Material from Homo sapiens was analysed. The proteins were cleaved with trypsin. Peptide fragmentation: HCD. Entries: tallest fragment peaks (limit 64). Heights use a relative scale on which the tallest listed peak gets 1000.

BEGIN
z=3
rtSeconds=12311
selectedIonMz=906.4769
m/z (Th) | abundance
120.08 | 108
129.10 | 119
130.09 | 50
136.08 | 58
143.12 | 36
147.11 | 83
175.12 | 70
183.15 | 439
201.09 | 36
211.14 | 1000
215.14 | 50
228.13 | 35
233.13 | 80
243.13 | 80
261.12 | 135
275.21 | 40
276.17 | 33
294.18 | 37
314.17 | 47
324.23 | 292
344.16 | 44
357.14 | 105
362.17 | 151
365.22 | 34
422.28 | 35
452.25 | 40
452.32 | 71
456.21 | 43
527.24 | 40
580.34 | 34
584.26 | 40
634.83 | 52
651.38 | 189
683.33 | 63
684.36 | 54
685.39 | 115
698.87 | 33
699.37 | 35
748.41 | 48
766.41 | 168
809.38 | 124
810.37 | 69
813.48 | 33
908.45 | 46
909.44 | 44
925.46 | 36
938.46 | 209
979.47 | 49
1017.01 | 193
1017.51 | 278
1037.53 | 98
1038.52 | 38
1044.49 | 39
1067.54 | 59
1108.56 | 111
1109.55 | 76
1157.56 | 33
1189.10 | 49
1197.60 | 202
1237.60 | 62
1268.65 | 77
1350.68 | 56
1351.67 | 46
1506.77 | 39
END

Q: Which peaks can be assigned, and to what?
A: 147.11 y1 +K; 275.21 y2 +K; 422.28 y3 +F; 580.34 y5 +SA; 651.38 y6 +A; 766.41 y7 +N[Deamidated]; 938.46 y9 +GD; 1037.53 y10 +V; 1108.56 y11 +A; 1237.60 y12 +E; 1350.68 y13 +I; 1506.77 y15 +GV; 1017.01 y21++; 1067.54 y22++ +T; 1197.60 y24++ +PY; 211.14 b2 +PL; 324.23 b3 +L; 685.39 b6 +PYT; 1268.65 b13; 129.10 y1-H2O; 130.09 y1-NH3; 183.15 a2; 201.09 int(EA); 215.14 int(IE-CO); 228.13 int(VAG); 233.13 int(PY-CO); 243.13 int(IE); 261.12 int(PY); 276.17 int(FK); 314.17 int(IEA); 344.16 int(PYT-H2O); 357.14 int(PGSD); 362.17 int(PYT); 456.21 int(PGSDV); 527.24 int(PGSDVA); 120.08 immonium F; 136.08 immonium Y; 1017.51 y21++ isotope

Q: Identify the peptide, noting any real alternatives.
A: PLLPYTPGSDVAGVIEAVGDN[Deamidated]ASAFKK - 99%

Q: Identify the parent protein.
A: Quinone oxidoreductase (CRYZ, Q08257), residues 63 to 89.

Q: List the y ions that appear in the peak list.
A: y1, y2, y3, y5, y6, y7, y9, y10, y11, y12, y13, y15, y21, y22 and y24.

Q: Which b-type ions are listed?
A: b2, b3, b6 and b13.

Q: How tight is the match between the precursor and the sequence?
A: The calculated m/z equals 906.4726; accordingly, the error equals +4.7 ppm.